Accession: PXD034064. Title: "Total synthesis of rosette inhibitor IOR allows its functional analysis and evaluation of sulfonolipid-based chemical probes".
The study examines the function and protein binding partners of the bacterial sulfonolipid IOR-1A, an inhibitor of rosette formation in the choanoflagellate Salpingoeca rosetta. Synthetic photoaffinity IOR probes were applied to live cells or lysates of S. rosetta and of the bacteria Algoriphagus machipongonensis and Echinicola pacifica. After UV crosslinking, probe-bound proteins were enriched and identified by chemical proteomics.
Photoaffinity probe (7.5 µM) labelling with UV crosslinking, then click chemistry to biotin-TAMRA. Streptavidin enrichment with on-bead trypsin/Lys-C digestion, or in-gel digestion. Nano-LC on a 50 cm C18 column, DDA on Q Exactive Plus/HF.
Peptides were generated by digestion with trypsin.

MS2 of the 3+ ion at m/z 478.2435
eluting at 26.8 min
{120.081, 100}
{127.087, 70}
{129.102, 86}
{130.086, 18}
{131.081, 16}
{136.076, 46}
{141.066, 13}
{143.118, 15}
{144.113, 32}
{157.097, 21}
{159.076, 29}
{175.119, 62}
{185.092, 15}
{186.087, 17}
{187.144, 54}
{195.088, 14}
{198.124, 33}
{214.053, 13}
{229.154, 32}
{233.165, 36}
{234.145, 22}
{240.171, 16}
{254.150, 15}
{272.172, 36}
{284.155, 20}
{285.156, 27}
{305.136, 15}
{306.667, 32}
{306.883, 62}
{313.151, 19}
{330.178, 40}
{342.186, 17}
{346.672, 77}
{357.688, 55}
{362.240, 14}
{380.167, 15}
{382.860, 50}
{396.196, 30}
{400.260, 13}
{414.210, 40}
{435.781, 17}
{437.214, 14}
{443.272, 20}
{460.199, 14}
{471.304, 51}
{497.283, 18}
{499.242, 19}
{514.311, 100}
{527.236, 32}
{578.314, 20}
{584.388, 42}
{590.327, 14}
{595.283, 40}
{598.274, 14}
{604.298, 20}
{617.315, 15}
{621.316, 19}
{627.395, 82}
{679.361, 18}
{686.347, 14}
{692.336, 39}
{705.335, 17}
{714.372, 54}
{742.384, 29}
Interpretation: unassigned
Precursor neutral mass: 1431.709 Da